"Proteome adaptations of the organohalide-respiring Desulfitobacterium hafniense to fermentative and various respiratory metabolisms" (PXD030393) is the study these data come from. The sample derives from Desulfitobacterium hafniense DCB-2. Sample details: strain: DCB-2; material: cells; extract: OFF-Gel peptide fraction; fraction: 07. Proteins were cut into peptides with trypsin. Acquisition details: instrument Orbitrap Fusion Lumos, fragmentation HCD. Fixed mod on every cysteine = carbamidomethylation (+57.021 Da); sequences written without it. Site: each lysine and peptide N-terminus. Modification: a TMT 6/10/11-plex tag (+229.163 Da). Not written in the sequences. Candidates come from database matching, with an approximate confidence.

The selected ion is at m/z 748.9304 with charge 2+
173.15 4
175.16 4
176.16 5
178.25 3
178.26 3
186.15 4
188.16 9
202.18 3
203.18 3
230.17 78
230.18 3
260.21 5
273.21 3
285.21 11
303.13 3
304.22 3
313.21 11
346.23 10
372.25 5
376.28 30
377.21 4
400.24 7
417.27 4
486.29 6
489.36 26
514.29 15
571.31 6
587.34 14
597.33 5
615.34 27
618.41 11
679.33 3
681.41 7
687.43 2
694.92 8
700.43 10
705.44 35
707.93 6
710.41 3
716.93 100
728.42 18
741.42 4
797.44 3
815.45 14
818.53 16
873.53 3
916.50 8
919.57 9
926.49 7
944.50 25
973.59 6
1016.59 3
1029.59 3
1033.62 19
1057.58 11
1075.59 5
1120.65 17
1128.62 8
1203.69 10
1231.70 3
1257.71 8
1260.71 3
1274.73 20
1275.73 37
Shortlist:
1) M(+15.99)SNTISELK	firm
Mods: oxidation on M1
Elemental formula: C58[13C]8H115N13[15N]2O21S
Calculated monoisotopic mass: 1495.8322 Da
Cleavages seen: 8 of 8
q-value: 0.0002
Species: Desulfitobacterium hafniense
What each peak is: 716.93 = prec-CH4SO 2+, 230.17 = cleaved tag, 705.44 = y4, 376.28 = y1, 615.34 = b4-CH4SO, 489.36 = y2, 944.50 = b7-CH4SO, 1033.62 = y7, 728.42 = b5-CH4SO, 1120.65 = y8, 818.53 = y5, 514.29 = b3-CH4SO, 815.45 = b6-CH4SO, 1057.58 = b8-CH4SO, 618.41 = y3, 919.57 = y6, 400.24 = b2-CH4SO, 377.21 = b1, 679.33 = b4, 303.13 = int. SNT, 1016.59 = y7-NH3, 687.43 = y4-H2O